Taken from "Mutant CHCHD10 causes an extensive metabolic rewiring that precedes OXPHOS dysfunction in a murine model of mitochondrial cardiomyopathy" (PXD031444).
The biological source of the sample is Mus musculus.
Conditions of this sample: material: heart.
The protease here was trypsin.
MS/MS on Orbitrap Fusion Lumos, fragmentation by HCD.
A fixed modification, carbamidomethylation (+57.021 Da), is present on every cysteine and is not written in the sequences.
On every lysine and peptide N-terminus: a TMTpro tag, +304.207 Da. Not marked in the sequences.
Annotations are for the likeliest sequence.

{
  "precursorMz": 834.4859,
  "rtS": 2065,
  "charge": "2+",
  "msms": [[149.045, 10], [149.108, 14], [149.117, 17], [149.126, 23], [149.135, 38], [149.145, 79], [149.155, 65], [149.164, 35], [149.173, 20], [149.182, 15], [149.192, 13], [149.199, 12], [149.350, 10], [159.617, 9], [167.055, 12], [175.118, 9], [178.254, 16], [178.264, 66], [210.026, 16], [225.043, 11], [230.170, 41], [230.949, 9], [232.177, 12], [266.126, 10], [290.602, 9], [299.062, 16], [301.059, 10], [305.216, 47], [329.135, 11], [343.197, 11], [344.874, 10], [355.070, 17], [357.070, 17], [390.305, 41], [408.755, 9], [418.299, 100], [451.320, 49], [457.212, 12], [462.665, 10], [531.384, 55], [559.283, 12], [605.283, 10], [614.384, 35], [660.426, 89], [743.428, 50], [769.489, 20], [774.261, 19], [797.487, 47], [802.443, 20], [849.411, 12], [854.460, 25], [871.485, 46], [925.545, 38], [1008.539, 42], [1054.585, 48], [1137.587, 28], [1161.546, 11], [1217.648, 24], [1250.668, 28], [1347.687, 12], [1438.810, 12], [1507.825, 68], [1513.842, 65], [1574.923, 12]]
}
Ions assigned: [(266.126, "int HQ"), (305.216, "intact tag"), (390.305, "a1"), (418.299, "b1"), (451.320, "y1"), (531.384, "b2"), (614.384, "y2"), (660.426, "b3"), (743.428, "y3"), (769.489, "a4"), (797.487, "b4"), (854.460, "y4-17"), (871.485, "y4"), (925.545, "b5"), (1008.539, "y5"), (1054.585, "b6"), (1137.587, "y6"), (1217.648, "b7"), (1250.668, "y7")]
Rank 1: LIEHQEYK 0.99
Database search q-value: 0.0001; Organism: Mus musculus; Precursor neutral mass: 1666.957 Da